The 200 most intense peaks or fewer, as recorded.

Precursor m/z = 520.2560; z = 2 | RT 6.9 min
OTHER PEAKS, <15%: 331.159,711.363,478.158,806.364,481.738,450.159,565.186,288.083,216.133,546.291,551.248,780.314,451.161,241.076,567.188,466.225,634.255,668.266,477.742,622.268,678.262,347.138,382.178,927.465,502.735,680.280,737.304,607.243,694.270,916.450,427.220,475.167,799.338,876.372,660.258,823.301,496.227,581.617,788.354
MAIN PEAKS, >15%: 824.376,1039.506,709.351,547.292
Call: SKDYGDNIK, probability 99%
Modified residues: none
Precursor error: -0.7 ppm
Cleavages seen: 5 of 8
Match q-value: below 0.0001
Observed mass: 1038.497 Da
Peaks accounted for: y5 (546.291), y6 (709.351), y7 (824.376), b2 (216.133), b3 (331.159), b5 (551.248), b7 (780.314), y7-H2O (806.364), b8-NH3 (876.372), prec (1039.506), internal-YGDN (450.159)

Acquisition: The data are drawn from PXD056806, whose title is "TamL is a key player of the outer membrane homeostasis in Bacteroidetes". Sample origin: Flavobacterium johnsoniae. Recorded for this sample: medium: CYE medium. The sample was digested using trypsin. The data come from timsTOF Pro.